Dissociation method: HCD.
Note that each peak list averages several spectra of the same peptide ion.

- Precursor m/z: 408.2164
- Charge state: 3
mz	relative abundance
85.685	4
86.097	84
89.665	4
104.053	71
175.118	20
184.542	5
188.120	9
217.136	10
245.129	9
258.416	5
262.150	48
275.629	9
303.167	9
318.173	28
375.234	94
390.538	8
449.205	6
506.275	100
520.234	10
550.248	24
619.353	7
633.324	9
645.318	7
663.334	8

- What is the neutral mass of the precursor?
  1221.627 Da, which is the difference m/z − 1.00728 multiplied by 3.

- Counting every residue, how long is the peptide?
  9 residues in total.

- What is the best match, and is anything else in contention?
  PK(hex)DTLMISR (prob. 0.99)

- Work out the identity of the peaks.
  86.097,imm(L/I)
104.053,imm(M)
175.118,y_1
188.120,y_3++
217.136,internal LM-CO
245.129,internal LM
262.150,y_2
375.234,y_3
506.275,y_4
619.353,y_5

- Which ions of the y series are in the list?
  y1, y2, y3, y4 and y5.

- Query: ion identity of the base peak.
  m/z 506.275 is y_4: the last 4 residues (MISR), charge 1+.

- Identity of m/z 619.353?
  You are looking at y_5 at m/z 619.353, which corresponds to the last 5 residues (LMISR), charge 1+.